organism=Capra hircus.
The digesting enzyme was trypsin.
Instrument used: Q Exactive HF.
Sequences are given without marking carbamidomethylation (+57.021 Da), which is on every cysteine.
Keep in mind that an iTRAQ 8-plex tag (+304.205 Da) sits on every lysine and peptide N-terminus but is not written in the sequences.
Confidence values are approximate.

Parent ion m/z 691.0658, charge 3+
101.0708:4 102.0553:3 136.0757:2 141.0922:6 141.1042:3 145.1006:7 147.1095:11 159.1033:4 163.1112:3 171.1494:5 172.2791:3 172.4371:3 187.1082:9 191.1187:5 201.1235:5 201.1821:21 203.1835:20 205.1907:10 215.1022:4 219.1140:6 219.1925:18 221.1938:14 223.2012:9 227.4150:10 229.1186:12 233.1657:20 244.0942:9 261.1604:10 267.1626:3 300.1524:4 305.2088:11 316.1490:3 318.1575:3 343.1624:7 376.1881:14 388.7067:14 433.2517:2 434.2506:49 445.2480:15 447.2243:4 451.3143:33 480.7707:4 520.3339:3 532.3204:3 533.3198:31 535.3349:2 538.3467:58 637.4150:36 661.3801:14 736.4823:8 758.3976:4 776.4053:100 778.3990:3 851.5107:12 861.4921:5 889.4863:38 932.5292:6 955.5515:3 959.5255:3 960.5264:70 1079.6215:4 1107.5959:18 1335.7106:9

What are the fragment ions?
101.0708 -> Q immonium, 102.0553 -> E immonium, 187.1082 -> int(VS), 201.1235 -> int(DL-CO), 215.1022 -> int(DV), 229.1186 -> int(DL), 261.1604 -> y2-NH3²⁺, 300.1524 -> int(DLA), 305.2088 -> cleaved tag, 434.2506 -> b1, 447.2243 -> int(DLAF), 451.3143 -> y1, 520.3339 -> y2-H2O, 533.3198 -> b2, 538.3467 -> y2, 637.4150 -> y3, 661.3801 -> b3, 736.4823 -> y4, 758.3976 -> b4-H2O, 776.4053 -> b4, 851.5107 -> y5, 861.4921 -> a5, 889.4863 -> b5, 932.5292 -> a6, 960.5264 -> b6, 1107.5959 -> b7, 1335.7106 -> b9

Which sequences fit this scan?
- EVQDLAFLDVVSK: 99%

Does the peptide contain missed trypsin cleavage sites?
No missed cleavages.

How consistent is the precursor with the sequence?
Calculation gives m/z 691.0680, hence an error of -3.2 ppm.

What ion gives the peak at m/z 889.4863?
For m/z 889.4863, the assignment is b5: the first 5 residues (EVQDL), charge 1+.

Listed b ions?
b1, b2, b3, b4, b5, b6, b7 and b9.